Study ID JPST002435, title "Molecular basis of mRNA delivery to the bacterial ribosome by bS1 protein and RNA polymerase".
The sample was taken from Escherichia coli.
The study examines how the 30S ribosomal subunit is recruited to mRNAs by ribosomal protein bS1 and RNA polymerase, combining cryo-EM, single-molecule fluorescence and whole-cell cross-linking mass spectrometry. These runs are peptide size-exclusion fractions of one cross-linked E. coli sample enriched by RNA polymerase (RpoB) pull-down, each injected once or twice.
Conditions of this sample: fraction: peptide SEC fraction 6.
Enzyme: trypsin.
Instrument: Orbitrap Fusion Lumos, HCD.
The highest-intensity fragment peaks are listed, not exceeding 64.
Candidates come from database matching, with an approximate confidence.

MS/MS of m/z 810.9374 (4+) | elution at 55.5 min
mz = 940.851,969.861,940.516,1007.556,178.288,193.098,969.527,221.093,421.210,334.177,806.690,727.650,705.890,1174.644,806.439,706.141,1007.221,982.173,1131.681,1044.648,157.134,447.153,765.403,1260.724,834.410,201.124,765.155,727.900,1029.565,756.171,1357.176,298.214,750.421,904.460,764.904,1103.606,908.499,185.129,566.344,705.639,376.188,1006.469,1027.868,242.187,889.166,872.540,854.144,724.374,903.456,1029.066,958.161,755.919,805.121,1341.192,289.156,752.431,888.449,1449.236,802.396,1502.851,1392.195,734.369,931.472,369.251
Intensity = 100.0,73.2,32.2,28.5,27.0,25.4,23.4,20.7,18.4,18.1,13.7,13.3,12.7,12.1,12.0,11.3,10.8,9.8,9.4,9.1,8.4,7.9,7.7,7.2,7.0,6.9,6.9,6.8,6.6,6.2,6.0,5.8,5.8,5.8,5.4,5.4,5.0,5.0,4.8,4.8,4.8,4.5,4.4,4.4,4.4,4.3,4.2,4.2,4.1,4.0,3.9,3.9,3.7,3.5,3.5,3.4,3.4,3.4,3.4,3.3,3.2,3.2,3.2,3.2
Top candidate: GYLSPYFINKPETGAVELESPFILLADKK as its M+1 isotope
Posterior probability: 45%
Runners-up: GYLSPYFIN[+0.9840]KPETGAVELESPFILLADKK (prob. 35%); other (prob. 20%)
The 1 Da shift has two readings: isotope or deamidation.
Protein match: Chaperonin GroEL (groEL, P0A6F7); Taxon: Escherichia coli; Precursor neutral mass: 3239.720 Da (M+1 peak)
Peak assignments (first sequence): 940.851 is y25+++ M+1 | 969.861 is y26+++ M+1 | 940.516 is y25+++ | 1007.556 is y27+++ M+1 | 193.098 is a2 | 969.527 is y26+++ | 221.093 is b2 | 421.210 is b4 | 334.177 is b3 | 806.690 is p-NH3++++ M+1 | 806.439 is p-NH3++++ | 1007.221 is y27+++ | 1131.681 is y10 | 1044.648 is y9 | 1260.724 is y11 | 1029.565 is y19++ M+1 | 298.214 is internal LLA | 566.344 is y10++ | 1029.066 is y19++ | 1502.851 is y13